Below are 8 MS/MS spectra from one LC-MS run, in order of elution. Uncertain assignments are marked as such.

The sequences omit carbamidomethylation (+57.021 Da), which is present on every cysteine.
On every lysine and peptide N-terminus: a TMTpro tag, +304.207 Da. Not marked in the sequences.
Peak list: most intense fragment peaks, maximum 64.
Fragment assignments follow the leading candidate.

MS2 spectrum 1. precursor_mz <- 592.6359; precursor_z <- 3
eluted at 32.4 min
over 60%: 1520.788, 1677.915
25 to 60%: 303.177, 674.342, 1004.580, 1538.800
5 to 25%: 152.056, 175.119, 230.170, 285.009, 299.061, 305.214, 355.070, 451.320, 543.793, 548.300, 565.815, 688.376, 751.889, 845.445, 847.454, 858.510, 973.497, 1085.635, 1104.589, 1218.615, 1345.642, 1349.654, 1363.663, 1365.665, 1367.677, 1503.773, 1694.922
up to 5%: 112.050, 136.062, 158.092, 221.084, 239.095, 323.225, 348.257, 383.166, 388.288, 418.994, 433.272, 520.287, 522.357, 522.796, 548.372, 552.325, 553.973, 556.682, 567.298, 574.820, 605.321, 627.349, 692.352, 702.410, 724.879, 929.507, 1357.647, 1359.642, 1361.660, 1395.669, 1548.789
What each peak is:
y1 +R 175.119
y3 +GA 303.177
y7 1004.580
b2 +GA 433.272
b3 +D 548.300
b4 +G 605.321
y1-NH3 158.092
y9-H3PO4++ 565.815
b5-H3PO4 674.342
b9-H3PO4++ 688.376
PGKD internal 702.410
intact tag 305.214
Top hit: GADGS[Phospho]PGKDGAR, probability 99%
Chemical formula: C58[13C]14H121N18[15N]4O27P
Error: -0.1 ppm
Bonds covered: 6 of 11
Protein's organism: Mus musculus
Precursor neutral mass: 1774.886 Da

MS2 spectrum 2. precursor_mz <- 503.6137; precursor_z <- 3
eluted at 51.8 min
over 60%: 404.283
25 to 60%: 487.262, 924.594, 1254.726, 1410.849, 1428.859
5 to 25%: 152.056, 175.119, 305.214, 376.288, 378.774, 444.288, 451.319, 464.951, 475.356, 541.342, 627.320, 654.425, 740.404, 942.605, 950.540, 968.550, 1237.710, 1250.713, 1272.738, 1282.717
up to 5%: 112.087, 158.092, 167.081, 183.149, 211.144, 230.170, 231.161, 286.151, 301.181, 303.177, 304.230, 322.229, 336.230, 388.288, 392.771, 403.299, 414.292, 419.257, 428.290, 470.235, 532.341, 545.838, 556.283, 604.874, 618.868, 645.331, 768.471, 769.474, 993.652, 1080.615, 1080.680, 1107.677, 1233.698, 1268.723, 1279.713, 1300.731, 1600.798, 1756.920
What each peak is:
y1 +R 175.119
y2 +Q 303.177
y4 +PS 487.262
b1++ +R 231.161
b3++ +PL 336.230
b4++ +I 392.771
b5++ +A 428.290
y1-NH3 158.092
y2-NH3 286.151
y4-NH3 470.235
y5-H3PO4 556.283
y6-H3PO4 627.320
y7-H3PO4 740.404
y9-H3PO4 950.540
b2-NH3 541.342
b3-NH3 654.425
b6-H3PO4 924.594
b9-H3PO4++ 618.868
immonium R-NH3 112.087
intact tag 305.214
Top hit: RPLIAS[Phospho]PSQR, probability 99%
Chemical formula: C56[13C]7H111N18[15N]2O20P
Error: -0.3 ppm
Bonds covered: 7 of 9
Protein's organism: Mus musculus
Precursor neutral mass: 1507.819 Da

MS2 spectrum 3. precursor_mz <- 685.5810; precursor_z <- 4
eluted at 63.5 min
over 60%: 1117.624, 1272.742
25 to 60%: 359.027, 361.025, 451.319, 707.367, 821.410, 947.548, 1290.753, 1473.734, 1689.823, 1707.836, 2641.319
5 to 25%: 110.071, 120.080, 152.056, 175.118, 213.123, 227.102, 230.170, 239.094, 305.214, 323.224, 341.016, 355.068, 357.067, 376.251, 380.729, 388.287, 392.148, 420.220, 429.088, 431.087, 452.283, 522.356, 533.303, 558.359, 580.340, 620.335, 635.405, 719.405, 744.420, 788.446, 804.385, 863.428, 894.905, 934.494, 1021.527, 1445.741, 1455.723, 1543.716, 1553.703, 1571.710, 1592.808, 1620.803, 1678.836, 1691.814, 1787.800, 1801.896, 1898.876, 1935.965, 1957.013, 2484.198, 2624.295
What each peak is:
y1 +R 175.118
y4 +SSA 420.220
y5 +I 533.303
y6 +S 620.335
y7 +S 707.367
y8 +N 821.410
y9 +L 934.494
y10 +S 1021.527
y17 1898.876
b11 1571.710
y8-NH3 804.385
b11-H3PO4 1473.734
b11-H2O 1553.703
b12-H3PO4 1620.803
b13-H3PO4 1707.836
b13-H2O 1787.800
a11 1543.716
immonium F 120.080
intact tag 305.214
Top hit: RGVS[Phospho]GDREENSFSLNSSISSAR, probability 70%; RGVSGDREENS[Phospho]FSLNSSISSAR, probability 15%
Protein's organism: Mus musculus
Precursor neutral mass: 2738.295 Da

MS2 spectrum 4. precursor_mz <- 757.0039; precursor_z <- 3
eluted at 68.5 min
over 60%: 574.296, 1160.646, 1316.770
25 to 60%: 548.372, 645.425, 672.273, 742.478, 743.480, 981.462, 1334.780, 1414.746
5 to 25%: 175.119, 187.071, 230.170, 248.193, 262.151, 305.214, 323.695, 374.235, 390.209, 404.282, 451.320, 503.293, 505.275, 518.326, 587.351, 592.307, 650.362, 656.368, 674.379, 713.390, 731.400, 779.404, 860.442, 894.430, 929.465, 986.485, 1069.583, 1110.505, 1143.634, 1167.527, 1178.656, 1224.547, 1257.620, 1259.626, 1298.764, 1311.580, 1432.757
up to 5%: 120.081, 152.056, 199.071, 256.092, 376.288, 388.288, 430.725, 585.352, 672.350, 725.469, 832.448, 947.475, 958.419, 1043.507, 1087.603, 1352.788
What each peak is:
y1 +R 175.119
y2 +S 262.151
y3 +Q 390.209
y4 +L 503.293
y5 +F 650.362
y6 +E 779.404
y7 +D 894.430
y8 +S 981.462
y9 +E 1110.505
y10 +G 1167.527
y11 +G 1224.547
y12 +S 1311.580
b1 +V 404.282
b2 +N 518.326
b6 958.419
b3-H3PO4 587.351
b4-H3PO4 674.379
b5-H3PO4 731.400
b6-H3PO4 860.442
b7-H3PO4 947.475
a1 376.288
immonium F 120.081
intact tag 305.214
Top hit: VNS[Phospho]SGESGGESDEFLQSR, probability 60%; VNSS[Phospho]GESGGESDEFLQSR, probability 40%
Protein's organism: Mus musculus
Precursor neutral mass: 2267.990 Da

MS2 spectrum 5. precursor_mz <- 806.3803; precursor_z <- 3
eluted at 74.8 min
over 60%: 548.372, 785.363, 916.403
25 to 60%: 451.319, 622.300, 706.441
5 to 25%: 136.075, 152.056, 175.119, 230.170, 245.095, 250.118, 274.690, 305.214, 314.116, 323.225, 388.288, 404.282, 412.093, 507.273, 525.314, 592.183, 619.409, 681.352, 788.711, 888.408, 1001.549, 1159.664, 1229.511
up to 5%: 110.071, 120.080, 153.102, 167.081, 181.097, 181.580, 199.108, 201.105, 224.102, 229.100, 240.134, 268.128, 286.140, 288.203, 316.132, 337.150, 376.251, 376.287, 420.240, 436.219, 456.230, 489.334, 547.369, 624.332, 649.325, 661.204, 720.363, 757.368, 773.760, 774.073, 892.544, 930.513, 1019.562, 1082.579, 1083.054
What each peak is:
y1 +K 451.319
y2 +P 548.372
y2++ 274.690
y3 +A 619.409
y4 +S 706.441
y6 +SV 892.544
b2 +SD 507.273
b3 +D 622.300
b4 +Y 785.363
b5 +M 916.403
y9-H3PO4 1159.664
b8-H3PO4 1229.511
a4 757.368
a5 888.408
PT-H2O internal 181.097
PT internal 199.108
MP-CO internal 201.105
MP internal 229.100
PM[Oxidation] internal 245.095
PTS-H2O internal 268.128
PTS internal 286.140
PM[Oxidation]S[Phospho] internal 412.093
immonium Y 136.075
intact tag 305.214
Top hit: SDDYMPM[Oxidation]S[Phospho]PTSVSAPK, probability 90%; SDDYMPM[Oxidation]SPT[Phospho]SVSAPK, probability 10%
Chemical formula: C88[13C]14H164N19[15N]4O37PS2
Error: +0.1 ppm
Bonds covered: 9 of 15
Protein's organism: Mus musculus
Precursor neutral mass: 2416.119 Da

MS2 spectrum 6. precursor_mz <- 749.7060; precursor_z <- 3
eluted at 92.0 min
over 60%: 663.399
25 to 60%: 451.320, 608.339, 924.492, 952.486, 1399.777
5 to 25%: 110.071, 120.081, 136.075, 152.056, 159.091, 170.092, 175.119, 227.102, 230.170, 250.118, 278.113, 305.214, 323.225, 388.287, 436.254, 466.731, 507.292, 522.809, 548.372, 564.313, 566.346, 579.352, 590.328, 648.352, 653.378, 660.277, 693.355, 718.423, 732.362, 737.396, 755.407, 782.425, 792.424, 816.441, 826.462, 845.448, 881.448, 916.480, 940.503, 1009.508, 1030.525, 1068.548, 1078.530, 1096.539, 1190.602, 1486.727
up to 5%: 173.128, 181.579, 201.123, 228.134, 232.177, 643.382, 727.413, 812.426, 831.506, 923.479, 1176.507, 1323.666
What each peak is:
y1 +K 451.320
y2 +D 566.346
y3 +P 663.399
y4 +Y 826.462
y5 +N 940.503
b1 +M 436.254
b2 +A 507.292
b3 +T 608.339
b4 +F 755.407
b5 +G 812.426
y5-NH3 923.479
b3-H2O 590.328
b4-H2O 737.396
b6-H3PO4 881.448
b7-H3PO4 952.486
b8-H3PO4 1009.508
b9-H3PO4 1096.539
b9-H2O 1176.507
b11-H3PO4 1323.666
b12-H3PO4 1486.727
a4 727.413
SI-CO internal 173.128
SI internal 201.123
IN internal 228.134
NY-CO internal 250.118
NY internal 278.113
immonium F 120.081
immonium Y 136.075
intact tag 305.214
Top hit: MATFGS[Phospho]AGSINYPDK, probability 99%
Chemical formula: C84[13C]14H154N19[15N]4O32PS
Error: +1.0 ppm
Bonds covered: 10 of 14
Protein's organism: Mus musculus
Precursor neutral mass: 2246.096 Da

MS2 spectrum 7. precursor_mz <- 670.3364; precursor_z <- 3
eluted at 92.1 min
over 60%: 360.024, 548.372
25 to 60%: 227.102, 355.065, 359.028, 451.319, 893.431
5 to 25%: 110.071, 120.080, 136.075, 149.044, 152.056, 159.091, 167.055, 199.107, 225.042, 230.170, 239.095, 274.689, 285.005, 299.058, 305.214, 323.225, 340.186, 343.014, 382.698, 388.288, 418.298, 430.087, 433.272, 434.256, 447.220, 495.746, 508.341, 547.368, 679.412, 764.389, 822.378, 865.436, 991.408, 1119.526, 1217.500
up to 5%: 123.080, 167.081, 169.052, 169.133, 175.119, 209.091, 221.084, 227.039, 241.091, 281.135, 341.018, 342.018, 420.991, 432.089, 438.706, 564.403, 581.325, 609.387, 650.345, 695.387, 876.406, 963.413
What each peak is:
y1 +K 451.319
y2 +P 548.372
y2++ 274.689
y3 +M 679.412
b1 +E 434.256
b2 +F 581.325
b5 +S[Phospho]NE 991.408
b7 +PE 1217.500
b3-H3PO4 650.345
b4-H3PO4 764.389
b5-H3PO4 893.431
b7-H3PO4 1119.526
a5 963.413
PEL internal 340.186
immonium F 120.080
intact tag 305.214
Top hit: EFS[Phospho]NEPELMPK, probability 99%
Chemical formula: C74[13C]14H140N15[15N]4O29PS
Error: -0.0 ppm
Bonds covered: 7 of 10
Protein's organism: Mus musculus
Precursor neutral mass: 2007.987 Da

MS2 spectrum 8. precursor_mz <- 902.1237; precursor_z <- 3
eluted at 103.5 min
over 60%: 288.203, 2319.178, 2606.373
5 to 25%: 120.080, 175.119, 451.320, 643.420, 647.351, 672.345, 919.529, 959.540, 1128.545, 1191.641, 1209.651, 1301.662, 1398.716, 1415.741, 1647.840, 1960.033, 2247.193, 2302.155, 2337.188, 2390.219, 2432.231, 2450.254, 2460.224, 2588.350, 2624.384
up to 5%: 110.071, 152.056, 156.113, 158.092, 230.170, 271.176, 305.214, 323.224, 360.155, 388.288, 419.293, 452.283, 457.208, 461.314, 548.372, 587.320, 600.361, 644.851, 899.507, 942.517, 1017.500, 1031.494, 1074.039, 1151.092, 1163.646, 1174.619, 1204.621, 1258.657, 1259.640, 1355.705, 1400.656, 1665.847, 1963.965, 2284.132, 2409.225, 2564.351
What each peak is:
y1 +R 175.119
y2 +L 288.203
y5 +PFD 647.351
y8 +VGR 959.540
y12 1415.741
y17 1963.965
b1 +R 461.314
b5 1017.500
y1-NH3 158.092
y2-NH3 271.176
y8-NH3 942.517
y11-NH3 1301.662
y12-NH3 1398.716
b3-H3PO4 643.420
b5-H3PO4 919.529
b8-H3PO4 1191.641
b9-H3PO4++ 644.851
b12-H3PO4 1647.840
b15-H3PO4 1960.033
b17-H2O 2284.132
b18-H3PO4 2319.178
PFD internal 360.155
PPFD internal 457.208
PFDVGR internal 672.345
immonium F 120.080
intact tag 305.214
Top hit: RLS[Phospho]FEASNPPFDVGRPFDLR, probability 99%
Chemical formula: C113[13C]7H184N31[15N]2O36P
Error: -0.1 ppm
Bonds covered: 8 of 19
Protein's organism: Mus musculus
Precursor neutral mass: 2703.349 Da

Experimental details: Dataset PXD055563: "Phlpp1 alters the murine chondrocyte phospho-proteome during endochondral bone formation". Material from Mus musculus was analysed. Experimental condition: material: chondrocytes; extract: phosphopeptide enriched (Fe-NTA); fraction: 03. Proteolysis was carried out with trypsin. Analysis was carried out on Orbitrap Fusion Lumos.